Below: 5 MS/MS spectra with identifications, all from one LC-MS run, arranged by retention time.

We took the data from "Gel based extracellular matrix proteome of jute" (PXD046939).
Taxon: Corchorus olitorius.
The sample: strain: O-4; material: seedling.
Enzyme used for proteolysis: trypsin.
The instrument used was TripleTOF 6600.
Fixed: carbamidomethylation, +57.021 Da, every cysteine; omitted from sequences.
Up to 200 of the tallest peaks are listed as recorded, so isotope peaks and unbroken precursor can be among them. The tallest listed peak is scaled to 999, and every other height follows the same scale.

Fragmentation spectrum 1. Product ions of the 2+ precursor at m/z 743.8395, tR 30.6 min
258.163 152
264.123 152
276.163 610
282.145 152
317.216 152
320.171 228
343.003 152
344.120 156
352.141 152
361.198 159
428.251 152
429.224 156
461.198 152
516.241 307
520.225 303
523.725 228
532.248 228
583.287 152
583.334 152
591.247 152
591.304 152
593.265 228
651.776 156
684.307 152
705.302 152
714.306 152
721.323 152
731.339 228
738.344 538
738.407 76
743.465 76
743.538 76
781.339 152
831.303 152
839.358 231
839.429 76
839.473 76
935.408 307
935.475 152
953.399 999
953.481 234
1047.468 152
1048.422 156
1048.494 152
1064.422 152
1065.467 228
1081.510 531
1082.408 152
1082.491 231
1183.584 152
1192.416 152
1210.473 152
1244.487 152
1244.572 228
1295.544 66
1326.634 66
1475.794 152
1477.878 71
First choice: ELYQNTFADEEK
Certainty: high, 99%
Peak annotations:
* 276.16 = y2 +EK
* 520.23 = y4 +DE
* 591.25 = y5 +A
* 738.34 = y6 +F
* 839.36 = y7 +T
* 953.40 = y8 +N
* 1081.51 = y9 +Q
* 1244.57 = y10 +Y
* 1082.49 = b9
* 721.32 = y6-NH3
* 935.41 = y8-H2O
* 1064.42 = y9-NH3
* 532.25 = y9-H2O(2+)
* 516.24 = b4-H2O
* 731.34 = b6-H2O
* 1065.47 = b9-NH3

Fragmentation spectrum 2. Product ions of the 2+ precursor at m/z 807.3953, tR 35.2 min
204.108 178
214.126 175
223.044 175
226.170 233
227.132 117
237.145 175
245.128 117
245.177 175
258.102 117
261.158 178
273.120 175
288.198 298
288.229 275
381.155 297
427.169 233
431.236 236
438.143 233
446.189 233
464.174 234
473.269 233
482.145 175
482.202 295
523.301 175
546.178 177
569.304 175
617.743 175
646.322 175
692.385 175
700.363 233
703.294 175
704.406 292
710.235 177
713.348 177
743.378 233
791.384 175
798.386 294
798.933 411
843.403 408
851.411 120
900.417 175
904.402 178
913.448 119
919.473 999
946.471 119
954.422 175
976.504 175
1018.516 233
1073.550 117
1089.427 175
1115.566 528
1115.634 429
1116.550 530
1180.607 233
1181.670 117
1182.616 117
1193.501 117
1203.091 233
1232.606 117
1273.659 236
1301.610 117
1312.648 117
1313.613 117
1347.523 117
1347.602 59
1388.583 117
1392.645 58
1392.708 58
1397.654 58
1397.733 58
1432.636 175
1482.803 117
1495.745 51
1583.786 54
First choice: QPDGTPVQSFPGDLR
Certainty: high, 99%
Peak annotations:
* 288.20 = y2 +LR
* 791.38 = y7
* 919.47 = y8 +Q
* 1018.52 = y9 +V
* 1115.57 = y10 +P
* 1273.66 = y12 +GT
* 743.38 = y14(2+) +PD
* 381.16 = b4-NH3
* 482.20 = b5-NH3
* 1193.50 = b12-H2O
* 798.39 = parent-H2O(2+)

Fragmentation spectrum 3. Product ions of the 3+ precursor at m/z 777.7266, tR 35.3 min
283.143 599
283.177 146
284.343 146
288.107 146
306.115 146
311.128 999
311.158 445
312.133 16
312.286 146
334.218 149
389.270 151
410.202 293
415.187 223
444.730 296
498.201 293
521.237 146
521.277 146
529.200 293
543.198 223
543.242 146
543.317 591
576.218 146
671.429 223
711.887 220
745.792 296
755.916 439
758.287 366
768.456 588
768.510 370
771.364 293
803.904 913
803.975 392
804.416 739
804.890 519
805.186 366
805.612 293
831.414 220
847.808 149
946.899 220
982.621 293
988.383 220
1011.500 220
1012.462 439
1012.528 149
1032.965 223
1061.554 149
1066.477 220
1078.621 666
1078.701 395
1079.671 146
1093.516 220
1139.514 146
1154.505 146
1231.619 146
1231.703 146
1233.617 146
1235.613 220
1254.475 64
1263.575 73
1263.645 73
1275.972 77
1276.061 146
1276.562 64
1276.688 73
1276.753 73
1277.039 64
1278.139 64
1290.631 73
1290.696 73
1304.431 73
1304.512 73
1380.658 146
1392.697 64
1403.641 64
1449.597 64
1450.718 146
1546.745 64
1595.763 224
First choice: FYVVTDPSDNDPVNPKPGTLR
Certainty: fairly high, 90%
Peak annotations:
* 543.32 = y5
* 671.43 = y6 +K
* 768.46 = y7 +P
* 1078.62 = y10 +PVN
* 711.89 = y13(2+) +DND
* 803.90 = y15(2+) +PS
* 311.13 = b2 +FY
* 410.20 = b3 +V
* 1449.60 = b13
* 1061.55 = y10-NH3
* 1290.70 = y12-NH3
* 804.42 = b7-H2O
* 283.14 = a2
* 283.18 = int(KPG)
* 312.13 = b2 isotope

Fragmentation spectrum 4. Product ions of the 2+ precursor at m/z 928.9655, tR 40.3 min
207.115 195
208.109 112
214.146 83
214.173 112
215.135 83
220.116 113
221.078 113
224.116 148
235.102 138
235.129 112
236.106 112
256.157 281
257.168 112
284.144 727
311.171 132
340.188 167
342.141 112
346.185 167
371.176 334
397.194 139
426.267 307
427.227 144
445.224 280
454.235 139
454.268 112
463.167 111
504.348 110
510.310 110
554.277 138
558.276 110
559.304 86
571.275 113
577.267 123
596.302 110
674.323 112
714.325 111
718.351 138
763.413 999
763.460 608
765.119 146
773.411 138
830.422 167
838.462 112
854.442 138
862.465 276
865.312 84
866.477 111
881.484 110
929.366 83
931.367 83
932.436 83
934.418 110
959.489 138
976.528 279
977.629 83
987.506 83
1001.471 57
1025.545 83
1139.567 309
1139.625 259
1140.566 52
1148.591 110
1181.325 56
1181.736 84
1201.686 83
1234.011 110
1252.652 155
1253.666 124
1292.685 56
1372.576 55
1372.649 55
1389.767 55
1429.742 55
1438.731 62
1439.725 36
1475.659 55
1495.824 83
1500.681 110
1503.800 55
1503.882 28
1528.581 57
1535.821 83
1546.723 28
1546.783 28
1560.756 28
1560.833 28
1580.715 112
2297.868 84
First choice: AYSPWLYNVPWGLYK
Certainty: high, 99%
Peak annotations:
* 763.41 = y6
* 862.47 = y7 +V
* 976.53 = y8 +N
* 1139.57 = y9 +Y
* 1252.65 = y10 +L
* 1438.73 = y11 +W
* 1535.82 = y12 +P
* 235.10 = b2 +AY
* 718.35 = b6
* 959.49 = y8-NH3
* 207.12 = a2
* 311.17 = int(NVP)
* 454.24 = int(PWGL)
* 577.27 = int(WLYN)
* 674.32 = int(PWLYN)
* 1140.57 = y9 isotope
* 1253.67 = y10 isotope
* 1439.73 = y11 isotope

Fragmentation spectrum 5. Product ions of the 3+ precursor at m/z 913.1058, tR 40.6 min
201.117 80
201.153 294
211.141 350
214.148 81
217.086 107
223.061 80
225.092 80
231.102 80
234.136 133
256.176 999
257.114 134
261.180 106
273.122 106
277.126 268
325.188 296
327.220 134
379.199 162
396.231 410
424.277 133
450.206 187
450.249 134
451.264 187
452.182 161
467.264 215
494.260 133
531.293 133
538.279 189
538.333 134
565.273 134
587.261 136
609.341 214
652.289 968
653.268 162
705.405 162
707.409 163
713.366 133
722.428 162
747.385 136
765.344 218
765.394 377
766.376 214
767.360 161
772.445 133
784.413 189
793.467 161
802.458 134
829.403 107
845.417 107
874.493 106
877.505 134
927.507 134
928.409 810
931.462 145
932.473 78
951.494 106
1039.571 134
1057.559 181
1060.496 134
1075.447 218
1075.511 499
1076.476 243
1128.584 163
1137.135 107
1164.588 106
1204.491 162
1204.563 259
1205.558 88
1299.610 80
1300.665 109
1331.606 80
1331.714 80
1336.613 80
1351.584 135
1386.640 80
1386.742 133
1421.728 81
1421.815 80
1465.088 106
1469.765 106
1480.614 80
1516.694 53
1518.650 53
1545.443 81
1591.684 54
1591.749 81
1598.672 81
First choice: AIAAPLNAAYTAEEFEFYLSDSESK
Certainty: high, 99%
Peak annotations:
* 234.14 = y2 +SK
* 450.21 = y4 +SE
* 652.29 = y6 +SD
* 765.34 = y7 +L
* 928.41 = y8 +Y
* 1075.51 = y9 +F
* 1204.56 = y10 +E
* 1351.58 = y11 +F
* 1480.61 = y12 +E
* 722.43 = b8
* 793.47 = b9 +A
* 1057.56 = b11 +YT
* 1128.58 = b12 +A
* 1386.64 = b14 +EE
* 1591.68 = y13-H2O
* 705.41 = b8-NH3
* 1039.57 = b11-H2O
* 1516.69 = b15-NH3
* 1205.56 = y10 isotope